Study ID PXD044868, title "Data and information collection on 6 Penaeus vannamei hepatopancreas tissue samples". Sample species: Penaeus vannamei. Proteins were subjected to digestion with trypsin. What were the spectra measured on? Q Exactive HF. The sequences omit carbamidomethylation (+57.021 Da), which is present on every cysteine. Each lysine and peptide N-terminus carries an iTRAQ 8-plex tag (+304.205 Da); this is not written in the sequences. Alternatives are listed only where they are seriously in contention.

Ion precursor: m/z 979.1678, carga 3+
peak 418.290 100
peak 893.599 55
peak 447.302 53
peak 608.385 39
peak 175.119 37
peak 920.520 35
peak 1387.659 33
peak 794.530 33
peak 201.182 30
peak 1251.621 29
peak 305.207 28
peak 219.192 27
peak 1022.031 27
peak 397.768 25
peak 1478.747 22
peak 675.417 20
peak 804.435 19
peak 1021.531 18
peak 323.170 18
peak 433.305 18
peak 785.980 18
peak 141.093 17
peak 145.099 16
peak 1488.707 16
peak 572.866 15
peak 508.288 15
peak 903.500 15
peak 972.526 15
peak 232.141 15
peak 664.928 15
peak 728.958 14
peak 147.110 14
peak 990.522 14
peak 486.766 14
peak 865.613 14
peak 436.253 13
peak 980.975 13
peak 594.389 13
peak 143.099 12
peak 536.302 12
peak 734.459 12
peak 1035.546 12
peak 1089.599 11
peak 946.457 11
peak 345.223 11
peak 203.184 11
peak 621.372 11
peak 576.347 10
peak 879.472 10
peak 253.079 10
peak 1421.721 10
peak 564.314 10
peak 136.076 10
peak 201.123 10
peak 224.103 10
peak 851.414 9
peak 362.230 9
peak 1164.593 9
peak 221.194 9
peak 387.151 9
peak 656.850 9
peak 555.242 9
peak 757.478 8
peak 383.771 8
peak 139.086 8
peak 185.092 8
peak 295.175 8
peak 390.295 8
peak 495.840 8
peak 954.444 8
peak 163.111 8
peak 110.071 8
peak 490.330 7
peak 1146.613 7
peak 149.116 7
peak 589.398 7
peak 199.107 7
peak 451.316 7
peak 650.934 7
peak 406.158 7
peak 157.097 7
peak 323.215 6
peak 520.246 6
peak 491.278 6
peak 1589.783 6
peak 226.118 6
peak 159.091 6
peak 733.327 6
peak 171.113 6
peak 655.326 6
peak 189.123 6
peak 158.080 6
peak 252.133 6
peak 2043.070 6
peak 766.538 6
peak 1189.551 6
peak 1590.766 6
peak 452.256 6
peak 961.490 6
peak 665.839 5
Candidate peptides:
1) LPSSDVSVGTTVTPTGWGRPSDSASGI, 99%
Modifications: only the fixed ones | Molecular formula: C119[13C]7H203N34[15N]O45 | Monoisotopic mass: 2934.4877 Da | Mass error: -2.1 ppm | Explained intensity: 24% | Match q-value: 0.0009 | Termini: one end was not made by the enzyme | Stretches of unproven order: P2-D5, T10-V12, P14-T15, G16-W17, G18-R19, P20-D22, S23-S25, G26-I27
Fragment ions:
W immonium: 159.091
y(2): 189.123
whole tag: 305.207
a(1): 390.295
b(1): 418.290
internal-PTGWGR: 655.326
y(8): 733.327
b(5): 804.435
b(6): 903.500
y(10): 946.457
b(7)-H2O: 972.526
b(7): 990.522
b(8): 1089.599
b(9): 1146.613
y(12): 1189.551
b(22)++: 1251.621
y(14): 1387.659
y(15): 1488.707